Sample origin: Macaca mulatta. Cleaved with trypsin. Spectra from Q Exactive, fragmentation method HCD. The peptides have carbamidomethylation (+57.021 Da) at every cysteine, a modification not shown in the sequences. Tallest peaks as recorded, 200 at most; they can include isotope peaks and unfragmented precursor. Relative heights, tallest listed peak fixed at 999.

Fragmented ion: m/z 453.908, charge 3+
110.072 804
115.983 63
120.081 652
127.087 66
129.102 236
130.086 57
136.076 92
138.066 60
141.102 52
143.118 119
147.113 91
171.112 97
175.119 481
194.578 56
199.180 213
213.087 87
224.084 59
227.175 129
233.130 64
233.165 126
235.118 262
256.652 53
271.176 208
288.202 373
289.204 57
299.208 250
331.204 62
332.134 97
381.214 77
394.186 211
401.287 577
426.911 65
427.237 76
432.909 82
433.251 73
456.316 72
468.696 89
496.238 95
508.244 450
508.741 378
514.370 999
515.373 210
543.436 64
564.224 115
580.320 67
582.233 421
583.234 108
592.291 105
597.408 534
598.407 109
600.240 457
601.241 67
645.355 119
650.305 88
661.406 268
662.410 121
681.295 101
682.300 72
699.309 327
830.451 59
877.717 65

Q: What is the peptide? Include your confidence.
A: HPDYSVM[Oxidation]LLLR (99%)

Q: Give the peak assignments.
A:
110.072: H immonium
136.076: Y immonium
175.119: y1
199.180: int. LL-28
213.087: int. PD
227.175: int. LL
235.118: b2
271.176: y2-17
288.202: y2
289.204: y2+i
299.208: y5-64^2
331.204: y5^2
332.134: b3-18
401.287: y3
514.370: y4
515.373: y4+i
582.233: b5-18
583.234: b5-18+i
597.408: y5-64
598.407: y5-64+i
600.240: b5
601.241: b5+i
661.406: y5
662.410: y5+i
681.295: b6-18
682.300: b6-18+i
699.309: b6

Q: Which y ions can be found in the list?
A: y1, y2, y3, y4 and y5.

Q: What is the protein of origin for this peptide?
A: Albumin (ALB, Q28522), residues 354 to 364; it is shared, with other genes numbering 1.